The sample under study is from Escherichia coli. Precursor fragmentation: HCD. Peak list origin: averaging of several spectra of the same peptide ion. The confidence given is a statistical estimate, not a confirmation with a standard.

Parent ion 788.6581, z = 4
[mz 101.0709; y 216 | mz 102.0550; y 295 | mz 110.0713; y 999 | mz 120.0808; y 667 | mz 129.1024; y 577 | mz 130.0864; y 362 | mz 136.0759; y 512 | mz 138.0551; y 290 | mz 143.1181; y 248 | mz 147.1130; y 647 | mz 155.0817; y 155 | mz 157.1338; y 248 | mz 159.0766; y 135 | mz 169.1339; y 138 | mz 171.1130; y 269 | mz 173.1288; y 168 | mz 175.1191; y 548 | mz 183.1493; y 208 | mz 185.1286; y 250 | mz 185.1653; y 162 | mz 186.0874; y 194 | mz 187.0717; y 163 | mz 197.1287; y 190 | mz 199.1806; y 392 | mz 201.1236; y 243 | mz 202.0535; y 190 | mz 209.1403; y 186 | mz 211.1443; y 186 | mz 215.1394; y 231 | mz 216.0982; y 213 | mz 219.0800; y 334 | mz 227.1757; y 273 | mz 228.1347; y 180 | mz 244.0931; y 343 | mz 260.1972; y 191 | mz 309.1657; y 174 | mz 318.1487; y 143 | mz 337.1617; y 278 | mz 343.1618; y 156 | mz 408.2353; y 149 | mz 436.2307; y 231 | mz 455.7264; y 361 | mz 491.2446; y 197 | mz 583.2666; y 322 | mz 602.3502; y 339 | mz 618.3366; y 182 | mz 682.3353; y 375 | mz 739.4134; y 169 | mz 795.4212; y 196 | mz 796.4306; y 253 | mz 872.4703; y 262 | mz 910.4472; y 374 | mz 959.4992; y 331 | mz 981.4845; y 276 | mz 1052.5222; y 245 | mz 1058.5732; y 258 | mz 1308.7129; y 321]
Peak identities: imm H = 110.0713; y1 = 147.1130; y1-H2O = 129.1024; imm Y = 136.0759; int LL-CO = 199.1806; b6 = 682.3353; b8 = 910.4472; y1-NH3 = 130.0864; b8++ = 455.7264; int NE = 244.0931; y6 = 602.3502; b2 = 219.0800; y9 = 959.4992; b5 = 583.2666; y12 = 1308.7129; imm E = 102.0550; int GAAH = 337.1617; b9 = 981.4845; int LL = 227.1757; int LG = 171.1130; y17++ = 872.4703; y10 = 1058.5732; y8 = 796.4306; int LG-CO = 143.1181; b10 = 1052.5222; imm Q = 101.0709; int NE-CO = 216.0982; b9++ = 491.2446; b7 = 795.4212; int AN = 186.0874; y2 = 260.1972; b6-CH4SO = 618.3366; int VQ = 228.1347; y7 = 739.4134; int DA = 187.0717; int GGDL = 343.1618; b2-CH4SO = 155.0817; b3 = 318.1487; int DA-CO = 159.0766
Rank 1: AM[Oxidation]VQHVIDAANELGAAHVHLVYGHGGDLLK, high
Modifications: oxidation on M2; Calculated mass: 3150.6033 Da; Explained intensity: 72%; Cleavages seen: 17 of 29; Protein: Bifunctional protein GlmU (glmU, P0ACC7); Location: 34-63; Species: Escherichia coli; Order not fixed by the main ion series: A1-M2, Q4-H5, N11-L13, G14-V18, H19-L20, G25-L28